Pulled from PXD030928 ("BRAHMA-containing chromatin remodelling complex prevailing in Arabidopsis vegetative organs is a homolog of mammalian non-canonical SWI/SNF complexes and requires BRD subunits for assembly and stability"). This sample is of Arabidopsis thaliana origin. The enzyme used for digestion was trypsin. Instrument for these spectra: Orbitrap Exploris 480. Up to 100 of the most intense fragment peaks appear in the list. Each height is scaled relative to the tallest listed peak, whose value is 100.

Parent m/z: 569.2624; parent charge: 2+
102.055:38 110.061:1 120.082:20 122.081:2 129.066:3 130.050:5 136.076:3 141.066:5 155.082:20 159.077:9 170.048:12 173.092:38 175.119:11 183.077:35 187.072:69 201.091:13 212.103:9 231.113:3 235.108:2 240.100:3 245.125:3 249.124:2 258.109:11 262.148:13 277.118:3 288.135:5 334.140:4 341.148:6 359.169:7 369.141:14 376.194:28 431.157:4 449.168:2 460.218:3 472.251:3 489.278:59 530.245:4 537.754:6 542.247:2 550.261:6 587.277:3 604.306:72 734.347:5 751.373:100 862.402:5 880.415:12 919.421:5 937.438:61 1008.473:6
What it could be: {"EAGEFDLNSR": 0.99}
Monoisotopic mass: 1136.5098 Da
Mass error: +0.4 ppm
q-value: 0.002
Labelled peaks: 102.055 (a1+) | 120.082 (F immonium) | 129.066 (int. AG) | 159.077 (int. GE-CO) | 173.092 (a2+) | 175.119 (y1+) | 183.077 (b2-H2O+) | 187.072 (int. GE) | 240.100 (b3-H2O+) | 245.125 (y2-NH3+) | 249.124 (int. EF-CO) | 258.109 (b3+) | 262.148 (y2+) | 277.118 (int. EF) | 334.140 (int. GEF) | 359.169 (y3-NH3+) | 369.141 (b4-H2O+) | 376.194 (y3+) | 449.168 (int. GEFD) | 460.218 (y8-H2O++) | 472.251 (y4-NH3+) | 489.278 (y4+) | 587.277 (y5-NH3+) | 604.306 (y5+) | 734.347 (y6-NH3+) | 751.373 (y6+) | 862.402 (y7-H2O+) | 880.415 (y7+) | 919.421 (y8-H2O+) | 937.438 (y8+) | 1008.473 (y9+)